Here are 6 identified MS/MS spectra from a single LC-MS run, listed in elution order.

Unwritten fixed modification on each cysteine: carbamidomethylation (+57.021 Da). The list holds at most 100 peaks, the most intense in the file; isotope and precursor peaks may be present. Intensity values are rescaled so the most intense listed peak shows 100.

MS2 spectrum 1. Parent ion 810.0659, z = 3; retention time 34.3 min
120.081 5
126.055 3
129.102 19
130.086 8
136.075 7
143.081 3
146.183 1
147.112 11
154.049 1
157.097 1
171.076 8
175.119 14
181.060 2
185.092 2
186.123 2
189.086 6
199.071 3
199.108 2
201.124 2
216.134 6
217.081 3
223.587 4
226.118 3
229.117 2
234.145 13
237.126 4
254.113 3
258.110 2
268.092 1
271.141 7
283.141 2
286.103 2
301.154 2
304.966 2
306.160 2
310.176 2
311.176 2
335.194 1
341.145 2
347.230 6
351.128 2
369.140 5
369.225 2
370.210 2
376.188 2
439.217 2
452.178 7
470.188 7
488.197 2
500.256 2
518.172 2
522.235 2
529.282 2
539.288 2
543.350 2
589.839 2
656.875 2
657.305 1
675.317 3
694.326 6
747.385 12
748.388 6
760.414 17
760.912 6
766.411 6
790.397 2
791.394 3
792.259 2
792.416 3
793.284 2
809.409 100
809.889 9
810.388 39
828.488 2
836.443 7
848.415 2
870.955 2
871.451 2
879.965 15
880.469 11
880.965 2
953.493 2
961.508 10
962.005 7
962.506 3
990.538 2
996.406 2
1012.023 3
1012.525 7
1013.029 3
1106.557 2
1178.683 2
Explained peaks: 147.11: y1+ +K | 234.15: y2+ +S | 347.23: y3+ +I | 543.35: y5+ +PV | 828.49: y7+ +RE | 656.88: y11++ | 836.44: y14++ +TEE | 879.97: y15++ +S | 961.51: y16++ +Y | 1012.02: y17++ +T | 217.08: b2+ +ES | 129.10: y1-H2O+ | 130.09: y1-NH3+ | 216.13: y2-H2O+ | 870.96: y15-H2O++ | 199.07: b2-H2O+ | 286.10: b3-H2O+ | 488.20: b5-H2O+ | 189.09: a2+ | 136.08: imm(Y) | 871.45: y15-H2O++ iso1 | 880.47: y15++ iso1 | 880.97: y15++ iso2 | 962.01: y16++ iso1 | 962.51: y16++ iso2 | 1012.53: y17++ iso1 | 1013.03: y17++ iso2
Best candidate: ESSTTYSTEEKENIREPVISK isolated at M+1
P(correct): 0.99
Other candidates: none close
PTMs: none; Share of listed intensity explained: 31%; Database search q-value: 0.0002; Organism: Mus musculus

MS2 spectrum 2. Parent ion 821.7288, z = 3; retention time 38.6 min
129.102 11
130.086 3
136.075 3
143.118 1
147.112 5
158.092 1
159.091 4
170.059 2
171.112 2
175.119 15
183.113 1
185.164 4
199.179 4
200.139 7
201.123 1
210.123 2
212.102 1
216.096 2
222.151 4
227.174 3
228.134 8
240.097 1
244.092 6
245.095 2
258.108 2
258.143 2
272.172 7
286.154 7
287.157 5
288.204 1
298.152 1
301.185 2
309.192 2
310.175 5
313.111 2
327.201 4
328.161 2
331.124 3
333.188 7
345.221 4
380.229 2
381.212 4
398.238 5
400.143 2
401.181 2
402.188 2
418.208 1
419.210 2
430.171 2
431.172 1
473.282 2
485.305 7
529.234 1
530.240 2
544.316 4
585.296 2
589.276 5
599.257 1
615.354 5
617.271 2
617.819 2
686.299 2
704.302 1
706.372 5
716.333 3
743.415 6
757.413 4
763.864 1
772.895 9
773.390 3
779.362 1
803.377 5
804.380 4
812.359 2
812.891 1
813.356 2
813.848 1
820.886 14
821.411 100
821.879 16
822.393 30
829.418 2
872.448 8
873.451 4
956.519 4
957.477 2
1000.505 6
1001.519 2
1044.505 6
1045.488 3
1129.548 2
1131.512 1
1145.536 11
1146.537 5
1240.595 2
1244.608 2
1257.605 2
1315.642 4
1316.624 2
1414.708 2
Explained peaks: 175.12: y1+ +R | 288.20: y2+ +L | 345.22: y3+ +G | 473.28: y4+ +Q | 544.32: y5+ +A | 615.35: y6+ +A | 743.42: y7+ +Q | 872.45: y8+ +E | 1000.51: y9+ +Q | 1129.55: y10+ +E | 1257.61: y11+ +Q | 258.14: b2+ +KE | 585.30: b5+ +QAQ | 716.33: b6+ +M | 829.42: b7+ +L | 957.48: b8+ +Q | 158.09: y1-NH3+ | 1240.60: y11-NH3+ | 328.16: int. QAQ | 873.45: y8+ iso1
Best candidate: KEQAQMLQTM(ox)QEQEQAAQGLR isolated at M+1
P(correct): 0.99
Other candidates: none close
PTMs: oxidation on M10; Share of listed intensity explained: 15%; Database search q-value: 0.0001; Organism: Mus musculus

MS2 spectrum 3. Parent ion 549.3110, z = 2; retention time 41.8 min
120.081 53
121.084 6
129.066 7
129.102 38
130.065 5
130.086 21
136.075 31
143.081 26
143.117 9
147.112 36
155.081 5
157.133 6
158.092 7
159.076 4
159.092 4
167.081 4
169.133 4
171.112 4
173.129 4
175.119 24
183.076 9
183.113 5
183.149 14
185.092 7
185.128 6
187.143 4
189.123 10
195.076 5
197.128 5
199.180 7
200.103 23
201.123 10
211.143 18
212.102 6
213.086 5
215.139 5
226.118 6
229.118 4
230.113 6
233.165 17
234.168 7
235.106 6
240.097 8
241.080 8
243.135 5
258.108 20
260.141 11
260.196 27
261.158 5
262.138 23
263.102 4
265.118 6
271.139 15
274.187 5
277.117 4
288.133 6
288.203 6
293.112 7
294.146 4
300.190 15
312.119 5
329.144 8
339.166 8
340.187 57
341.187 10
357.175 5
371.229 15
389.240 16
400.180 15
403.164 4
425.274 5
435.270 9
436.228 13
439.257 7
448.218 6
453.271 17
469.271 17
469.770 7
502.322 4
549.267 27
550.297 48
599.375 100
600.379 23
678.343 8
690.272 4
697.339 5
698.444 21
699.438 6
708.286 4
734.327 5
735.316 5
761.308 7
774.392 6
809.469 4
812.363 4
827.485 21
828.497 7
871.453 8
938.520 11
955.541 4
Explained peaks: 147.11: y1+ +K | 260.20: y2+ +I | 389.24: y3+ +E | 502.32: y4+ +I | 599.38: y5+ +P | 300.19: y5++ | 698.44: y6+ +V | 827.49: y7+ +E | 955.54: y8+ +Q | 143.08: b2+ +AA | 271.14: b3+ +Q | 400.18: b4+ +E | 129.10: y1-H2O+ | 130.09: y1-NH3+ | 371.23: y3-H2O+ | 809.47: y7-H2O+ | 938.52: y8-NH3+ | 469.27: y8-H2O++ | 329.14: int. AQE | 339.17: int. QEV-H2O | 340.19: int. PIE | 357.18: int. QEV | 439.26: int. EVPI | 453.27: int. PIEI | 341.19: int. PIE iso1 | 469.77: y8-H2O++ iso1 | 600.38: y5+ iso1
Best candidate: AAQEVPIEIK
P(correct): 0.99
Other candidates: none close
PTMs: none; Share of listed intensity explained: 45%; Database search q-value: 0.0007; Organism: Mus musculus

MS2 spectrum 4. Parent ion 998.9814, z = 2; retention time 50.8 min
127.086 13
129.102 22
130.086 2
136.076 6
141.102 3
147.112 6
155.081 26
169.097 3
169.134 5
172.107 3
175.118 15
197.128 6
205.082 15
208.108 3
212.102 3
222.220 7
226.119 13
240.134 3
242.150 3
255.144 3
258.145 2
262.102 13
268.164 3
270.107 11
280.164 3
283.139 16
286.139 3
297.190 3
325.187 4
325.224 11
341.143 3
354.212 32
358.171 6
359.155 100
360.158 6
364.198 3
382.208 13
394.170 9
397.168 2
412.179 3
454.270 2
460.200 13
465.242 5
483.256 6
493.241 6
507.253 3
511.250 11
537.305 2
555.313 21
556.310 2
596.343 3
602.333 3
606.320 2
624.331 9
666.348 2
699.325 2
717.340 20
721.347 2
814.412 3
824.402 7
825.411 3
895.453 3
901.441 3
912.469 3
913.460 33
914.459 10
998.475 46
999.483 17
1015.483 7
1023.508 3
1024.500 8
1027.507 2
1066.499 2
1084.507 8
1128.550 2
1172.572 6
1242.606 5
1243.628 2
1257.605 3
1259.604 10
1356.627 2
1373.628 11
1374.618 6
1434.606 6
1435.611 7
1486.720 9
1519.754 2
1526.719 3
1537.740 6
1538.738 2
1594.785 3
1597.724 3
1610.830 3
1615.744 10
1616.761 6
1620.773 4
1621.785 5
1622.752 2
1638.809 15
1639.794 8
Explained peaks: 205.08: y2+ +N(deam)A | 262.10: y3+ +G | 359.16: y4+ +P | 460.20: y5+ +T | 717.34: y7+ +KE | 913.46: y9+ +PV | 1172.57: y11+ +MQ | 1259.60: y12+ +S | 1373.63: y13+ +N | 1486.72: y14+ +L | 1615.74: y15+ +E | 155.08: b2+ +GP | 226.12: b3+ +A | 283.14: b4+ +G | 382.21: b5+ +V | 511.25: b6+ +E | 624.33: b7+ +L | 1084.51: b11+ | 1638.81: b16+ | 341.14: y4-H2O+ | 699.33: y7-H2O+ | 895.45: y9-H2O+ | 1023.51: y10-H2O+ | 1024.50: y10-NH3+ | 208.11: b3-H2O+ | 364.20: b5-H2O+ | 493.24: b6-H2O+ | 606.32: b7-H2O+ | 721.35: b8-NH3+ | 1066.50: b11-H2O+ | 1519.75: b15-H2O+ | 1621.79: b16-NH3+ | 127.09: a2+ | 255.14: a4+ | 354.21: a5+ | 483.26: a6+ | 141.10: int. PA-CO | 169.10: int. PA | 169.13: int. PV-CO | 197.13: int. PV | 240.13: int. KE-H2O | 258.15: int. KE | 270.11: int. PGN(deam) | 286.14: int. GVE | 325.19: int. QPV | 325.22: int. PVK | 555.31: int. PVKET | 360.16: y4+ iso1 | 914.46: y9+ iso1 | 1616.76: y15+ iso1
Best candidate: GPAGVELNSMQPVKETPGN(deam)A
P(correct): 0.95
Other candidates: none close
PTMs: deamidation on N19; Share of listed intensity explained: 66%; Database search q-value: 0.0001; Organism: Mus musculus

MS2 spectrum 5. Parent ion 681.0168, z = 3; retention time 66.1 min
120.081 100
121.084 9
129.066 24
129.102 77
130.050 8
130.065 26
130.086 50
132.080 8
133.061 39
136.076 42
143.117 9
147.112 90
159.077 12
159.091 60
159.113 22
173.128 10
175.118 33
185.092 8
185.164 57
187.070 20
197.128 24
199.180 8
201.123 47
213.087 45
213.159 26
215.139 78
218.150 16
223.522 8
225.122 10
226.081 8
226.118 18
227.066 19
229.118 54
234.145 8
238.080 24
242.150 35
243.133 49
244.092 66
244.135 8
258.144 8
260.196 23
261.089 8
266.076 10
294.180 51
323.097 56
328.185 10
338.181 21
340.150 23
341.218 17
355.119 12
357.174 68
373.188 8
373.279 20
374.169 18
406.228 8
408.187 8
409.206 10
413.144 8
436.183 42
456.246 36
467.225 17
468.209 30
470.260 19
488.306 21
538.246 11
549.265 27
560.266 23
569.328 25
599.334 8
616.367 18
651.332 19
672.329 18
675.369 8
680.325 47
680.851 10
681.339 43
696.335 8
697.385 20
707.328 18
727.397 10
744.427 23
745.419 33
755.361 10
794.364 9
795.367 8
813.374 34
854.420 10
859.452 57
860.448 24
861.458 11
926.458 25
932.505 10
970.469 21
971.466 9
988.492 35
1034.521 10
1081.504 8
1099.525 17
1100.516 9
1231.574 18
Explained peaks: 147.11: y1+ +K | 260.20: y2+ +L | 373.28: y3+ +L | 488.31: y4+ +D | 616.37: y5+ +Q | 744.43: y6+ +Q | 859.45: y7+ +N(deam) | 988.49: y8+ +E | 1231.57: y10+ +DQ | 213.16: b2+ +VL | 341.22: b3+ +Q | 456.25: b4+ +D | 569.33: b5+ +L | 697.39: b6+ +Q | 129.10: y1-H2O+ | 130.09: y1-NH3+ | 599.33: y5-NH3+ | 727.40: y6-NH3+ | 1099.53: y9-NH3+ | 185.16: a2+ | 357.17: int. LQD | 470.26: int. LQDL | 860.45: y7+ iso1 | 861.46: y7+ iso2
Best candidate: VLQDLQLDQEN(deam)QQDLLK
P(correct): 0.98
Other candidates: none close
PTMs: deamidation on N11; Share of listed intensity explained: 31%; Organism: Mus musculus

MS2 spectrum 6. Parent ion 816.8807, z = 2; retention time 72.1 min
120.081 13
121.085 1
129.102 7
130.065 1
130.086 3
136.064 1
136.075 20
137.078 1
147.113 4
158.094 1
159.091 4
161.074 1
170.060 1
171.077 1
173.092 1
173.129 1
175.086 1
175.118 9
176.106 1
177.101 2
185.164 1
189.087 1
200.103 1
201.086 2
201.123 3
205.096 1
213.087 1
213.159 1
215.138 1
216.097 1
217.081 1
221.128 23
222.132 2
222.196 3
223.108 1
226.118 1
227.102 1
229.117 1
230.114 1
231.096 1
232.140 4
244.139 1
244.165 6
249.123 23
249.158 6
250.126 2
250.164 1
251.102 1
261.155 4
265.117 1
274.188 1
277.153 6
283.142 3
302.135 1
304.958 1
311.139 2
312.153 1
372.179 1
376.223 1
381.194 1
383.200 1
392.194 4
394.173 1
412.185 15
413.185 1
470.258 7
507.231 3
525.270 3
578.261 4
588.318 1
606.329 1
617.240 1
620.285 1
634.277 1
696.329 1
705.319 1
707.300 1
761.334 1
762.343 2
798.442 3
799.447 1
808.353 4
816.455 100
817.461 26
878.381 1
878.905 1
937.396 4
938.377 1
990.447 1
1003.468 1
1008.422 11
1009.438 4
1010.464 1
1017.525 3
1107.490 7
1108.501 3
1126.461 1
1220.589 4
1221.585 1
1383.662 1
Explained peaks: 147.11: y1+ +K | 261.16: y2+ +N | 392.19: y3+ +M | 507.23: y4+ +D | 578.26: y5+ +A | 707.30: y6+ +E | 808.35: y7+ +T | 937.40: y8+ +E | 1008.42: y9+ +A | 1107.49: y10+ +V | 1220.59: y11+ +L | 1383.66: y12+ +Y | 249.12: b2+ +TF | 412.19: b3+ +Y | 525.27: b4+ +L | 129.10: y1-H2O+ | 130.09: y1-NH3+ | 394.17: b3-H2O+ | 606.33: b5-H2O+ | 221.13: a2+ | 173.09: int. AE-CO | 185.16: int. LV-CO | 201.09: int. AE | 213.09: int. ET-H2O | 213.16: int. LV | 231.10: int. ET | 249.16: int. YL-CO | 277.15: int. YL | 283.14: int. FY-CO | 302.14: int. AET | 311.14: int. FY | 376.22: int. YLV | 120.08: imm(F) | 136.08: imm(Y) | 121.09: imm(F) iso1 | 137.08: imm(Y) iso1 | 222.13: a2+ iso1 | 250.13: b2+ iso1 | 250.16: int. YL-CO iso1 | 413.19: b3+ iso1 | 1108.50: y10+ iso1 | 1221.59: y11+ iso1
Best candidate: TFYLVAETEADMNK isolated at M+1
P(correct): 0.99
Other candidates: none close
PTMs: none; Share of listed intensity explained: 48%; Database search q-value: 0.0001; Organism: Mus musculus

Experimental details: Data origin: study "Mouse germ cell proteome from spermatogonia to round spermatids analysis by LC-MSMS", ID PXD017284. The origin of the sample is Mus musculus. Proteomic profiling of mouse male germ cells isolated at nine sub-stages of spermatogenesis, from spermatogonia through meiosis to round spermatids. Each sample's peptides were split into five high-pH fractions and each fraction was analysed three times. Sample conditions: material: male germ cells; time: round spermatids; fraction: fraction 1. The digest was prepared with trypsin. These are HCD spectra acquired on Q Exactive HF.